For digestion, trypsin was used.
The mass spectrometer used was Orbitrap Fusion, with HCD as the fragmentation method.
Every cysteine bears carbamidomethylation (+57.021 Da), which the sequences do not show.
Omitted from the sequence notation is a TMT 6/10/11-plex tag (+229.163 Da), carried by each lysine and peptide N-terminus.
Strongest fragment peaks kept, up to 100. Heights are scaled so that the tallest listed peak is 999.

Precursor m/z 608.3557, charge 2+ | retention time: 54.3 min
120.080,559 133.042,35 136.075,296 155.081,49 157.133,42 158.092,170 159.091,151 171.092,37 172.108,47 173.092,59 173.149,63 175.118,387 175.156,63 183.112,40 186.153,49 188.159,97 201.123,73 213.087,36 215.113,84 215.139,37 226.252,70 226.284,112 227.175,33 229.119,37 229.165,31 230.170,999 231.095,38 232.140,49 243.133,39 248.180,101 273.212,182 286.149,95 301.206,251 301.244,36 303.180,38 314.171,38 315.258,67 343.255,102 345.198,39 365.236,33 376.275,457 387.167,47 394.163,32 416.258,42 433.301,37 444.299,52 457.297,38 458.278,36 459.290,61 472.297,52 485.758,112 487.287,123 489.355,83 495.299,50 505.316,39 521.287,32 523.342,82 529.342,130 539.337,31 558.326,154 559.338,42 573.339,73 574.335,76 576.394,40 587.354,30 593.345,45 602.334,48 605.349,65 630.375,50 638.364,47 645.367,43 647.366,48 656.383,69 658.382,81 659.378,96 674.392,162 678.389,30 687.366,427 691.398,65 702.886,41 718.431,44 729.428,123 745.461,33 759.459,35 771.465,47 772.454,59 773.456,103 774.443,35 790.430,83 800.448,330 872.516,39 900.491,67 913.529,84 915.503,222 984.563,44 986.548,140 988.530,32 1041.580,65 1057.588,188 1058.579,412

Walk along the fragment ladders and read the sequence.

The precursor ion at m/z 608.3557 carries charge 2+, so its neutral mass is 1214.697 Da.

Here is the y series, read from the C-terminus and starting from water plus a proton (19.018):
y1 175.118: +156.100 = R
y2 232.140: +57.022 = G
y3 303.180: +71.040 = A
y4 416.258: +113.078 = L/I
y5 529.342: +113.084 = L/I
y6 658.382: +129.040 = E
y7 729.428: +71.046 = A
y8 915.503: +186.075 = W
Gap from the last y ion to MH+: 300.20 = A with the terminal +229.16

b ions in order from the N-terminus, measured from a proton (1.007):
b1 301.206: +300.199 = A with the terminal +229.16
b2 487.287: +186.081 = W
b3 558.326: +71.039 = A
b4 687.366: +129.040 = E
b5 800.448: +113.082 = L/I
b6 913.529: +113.081 = L/I
b7 984.563: +71.034 = A
b8 1041.580: +57.017 = G
Gap from the last b ion to MH+ - H2O: 156.11 = R

Spectrum assigned to AWAELLAGR (calc. 1214.697 Da). Caveat: nothing in these steps tells L from I.

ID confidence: 99%
Annotation: y1 175.118; y2 232.140; y3 303.180; y4 416.258; y5 529.342; y6 658.382; y7 729.428; y8 915.503; b1 301.206; b2 487.287; b3 558.326; b4 687.366; b5 800.448; b6 913.529; b7 984.563; b8 1041.580; y1-NH3 158.092; y2-NH3 215.113; y3-NH3 286.149; a1 273.212; a2 459.290; a5 772.454; int(AEL) 314.171; int(WAE) 387.167; immonium W 159.091; cleaved tag 230.170